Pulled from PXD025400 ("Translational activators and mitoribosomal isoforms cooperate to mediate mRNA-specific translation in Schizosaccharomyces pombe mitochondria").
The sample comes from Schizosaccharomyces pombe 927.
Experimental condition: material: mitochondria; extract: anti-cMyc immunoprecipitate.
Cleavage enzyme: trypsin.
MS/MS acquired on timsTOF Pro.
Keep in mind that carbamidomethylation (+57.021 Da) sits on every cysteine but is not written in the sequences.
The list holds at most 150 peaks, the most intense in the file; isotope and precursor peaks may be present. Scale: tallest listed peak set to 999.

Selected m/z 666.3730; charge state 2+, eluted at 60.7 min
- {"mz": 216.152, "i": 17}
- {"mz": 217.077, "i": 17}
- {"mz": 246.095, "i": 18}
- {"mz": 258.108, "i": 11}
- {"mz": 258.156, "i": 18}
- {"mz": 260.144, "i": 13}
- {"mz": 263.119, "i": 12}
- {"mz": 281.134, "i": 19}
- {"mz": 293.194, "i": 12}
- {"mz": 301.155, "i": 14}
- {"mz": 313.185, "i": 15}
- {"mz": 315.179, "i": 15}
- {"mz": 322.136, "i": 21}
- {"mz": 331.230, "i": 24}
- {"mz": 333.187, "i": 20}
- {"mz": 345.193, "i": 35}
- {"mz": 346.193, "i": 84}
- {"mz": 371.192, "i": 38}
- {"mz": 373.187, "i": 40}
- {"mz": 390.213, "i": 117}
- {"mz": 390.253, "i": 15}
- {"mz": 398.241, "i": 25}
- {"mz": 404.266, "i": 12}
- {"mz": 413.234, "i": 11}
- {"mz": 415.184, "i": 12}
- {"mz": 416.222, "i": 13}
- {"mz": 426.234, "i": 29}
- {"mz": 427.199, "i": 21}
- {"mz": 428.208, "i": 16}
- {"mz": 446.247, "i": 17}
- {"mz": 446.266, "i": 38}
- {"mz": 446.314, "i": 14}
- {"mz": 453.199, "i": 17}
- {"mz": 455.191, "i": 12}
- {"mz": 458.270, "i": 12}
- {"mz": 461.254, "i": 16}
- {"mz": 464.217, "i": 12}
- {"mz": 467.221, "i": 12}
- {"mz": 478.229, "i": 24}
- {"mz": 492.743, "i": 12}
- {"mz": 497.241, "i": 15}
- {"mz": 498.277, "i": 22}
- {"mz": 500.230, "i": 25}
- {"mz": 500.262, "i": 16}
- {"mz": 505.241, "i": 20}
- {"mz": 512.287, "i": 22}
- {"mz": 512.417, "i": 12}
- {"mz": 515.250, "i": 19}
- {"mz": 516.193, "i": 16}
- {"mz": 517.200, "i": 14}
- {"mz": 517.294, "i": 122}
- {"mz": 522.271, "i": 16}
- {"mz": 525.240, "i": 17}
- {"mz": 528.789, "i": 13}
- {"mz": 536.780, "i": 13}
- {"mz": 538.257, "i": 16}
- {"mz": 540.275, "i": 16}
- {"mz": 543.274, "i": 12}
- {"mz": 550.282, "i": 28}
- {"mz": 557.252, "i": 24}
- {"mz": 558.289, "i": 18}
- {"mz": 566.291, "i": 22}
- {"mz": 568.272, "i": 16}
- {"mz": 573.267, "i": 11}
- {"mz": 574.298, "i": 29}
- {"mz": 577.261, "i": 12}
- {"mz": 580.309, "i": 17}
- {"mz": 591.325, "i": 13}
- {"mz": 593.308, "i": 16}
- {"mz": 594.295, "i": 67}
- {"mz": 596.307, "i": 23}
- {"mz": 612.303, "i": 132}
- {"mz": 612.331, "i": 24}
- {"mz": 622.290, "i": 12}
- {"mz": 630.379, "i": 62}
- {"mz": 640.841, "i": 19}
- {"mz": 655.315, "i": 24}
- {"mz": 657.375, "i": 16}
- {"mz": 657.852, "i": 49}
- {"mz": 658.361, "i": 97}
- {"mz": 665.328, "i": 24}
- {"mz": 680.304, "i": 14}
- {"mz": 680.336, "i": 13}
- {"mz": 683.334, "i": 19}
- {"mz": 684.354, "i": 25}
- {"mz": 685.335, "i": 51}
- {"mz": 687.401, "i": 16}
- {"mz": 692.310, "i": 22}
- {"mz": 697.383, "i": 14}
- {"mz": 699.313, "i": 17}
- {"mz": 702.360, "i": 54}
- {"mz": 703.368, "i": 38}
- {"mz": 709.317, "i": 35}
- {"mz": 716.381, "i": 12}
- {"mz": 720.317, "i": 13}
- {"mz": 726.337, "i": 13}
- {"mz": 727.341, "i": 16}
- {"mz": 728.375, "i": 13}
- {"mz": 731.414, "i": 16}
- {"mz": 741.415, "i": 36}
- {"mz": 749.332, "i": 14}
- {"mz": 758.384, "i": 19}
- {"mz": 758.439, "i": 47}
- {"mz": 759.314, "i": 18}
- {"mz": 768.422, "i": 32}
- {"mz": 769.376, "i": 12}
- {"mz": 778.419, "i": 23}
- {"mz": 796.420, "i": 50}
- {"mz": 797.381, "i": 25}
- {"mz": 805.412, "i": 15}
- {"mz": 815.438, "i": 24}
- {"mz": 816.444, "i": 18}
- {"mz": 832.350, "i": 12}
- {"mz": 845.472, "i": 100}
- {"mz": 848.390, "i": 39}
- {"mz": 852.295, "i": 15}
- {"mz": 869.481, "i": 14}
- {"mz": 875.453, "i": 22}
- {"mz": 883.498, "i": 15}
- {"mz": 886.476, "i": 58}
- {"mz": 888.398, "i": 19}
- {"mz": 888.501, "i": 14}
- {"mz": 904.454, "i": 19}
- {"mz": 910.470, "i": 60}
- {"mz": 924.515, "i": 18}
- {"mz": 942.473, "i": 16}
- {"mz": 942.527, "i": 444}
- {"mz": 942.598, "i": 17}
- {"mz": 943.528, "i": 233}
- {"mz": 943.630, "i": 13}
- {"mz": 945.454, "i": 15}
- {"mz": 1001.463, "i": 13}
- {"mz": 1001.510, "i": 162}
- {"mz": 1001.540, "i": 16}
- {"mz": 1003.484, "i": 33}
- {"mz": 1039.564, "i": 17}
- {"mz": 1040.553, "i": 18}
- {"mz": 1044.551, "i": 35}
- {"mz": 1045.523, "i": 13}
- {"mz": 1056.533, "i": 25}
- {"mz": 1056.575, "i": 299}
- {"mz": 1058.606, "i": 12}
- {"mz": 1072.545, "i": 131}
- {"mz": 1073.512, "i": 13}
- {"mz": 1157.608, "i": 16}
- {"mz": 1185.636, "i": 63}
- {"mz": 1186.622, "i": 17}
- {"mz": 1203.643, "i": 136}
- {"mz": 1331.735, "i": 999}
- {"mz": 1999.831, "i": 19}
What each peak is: 331.230 y3 | 446.266 y4 | 517.294 y5 | 630.379 y6 | 758.439 y7 | 845.472 y8 | 942.527 y9 | 1056.575 y10 | 528.789 y10^2 | 1203.643 y11 | 390.213 b3 | 574.298 b5 | 702.360 b6 | 815.438 b7 | 886.476 b8 | 1001.510 b9 | 1072.545 b10 | 536.780 b10^2 | 1185.636 b11 | 593.308 b11^2 | 500.262 y5-17 | 741.415 y7-17 | 924.515 y9-18 | 1186.622 y11-17 | 258.156 b2-18 | 373.187 b3-17 | 684.354 b6-18 | 685.335 b6-17 | 492.743 b9-17^2 | 1044.551 a10 | 657.375 prec-18^2 | 657.852 prec-17^2 | 1331.735 prec | 258.108 int(ADA) | 313.185 int(QIA) | 371.192 int(IADA) | 426.234 int(PSQI) | 703.368 b6 iso1 | 816.444 b7 iso1 | 943.528 y9 iso1
Match: KFNPSQIADAIK
Confidence in the match: confident
Modifications: none
Mass error: +5.2 ppm
Explained intensity: 61%
Cleavages seen: 11 of 11
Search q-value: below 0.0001
Source protein: Glycerol dehydrogenase 1 (gld1, O13702)
Position in protein: 404-415
Precursor neutral mass: 1330.731 Da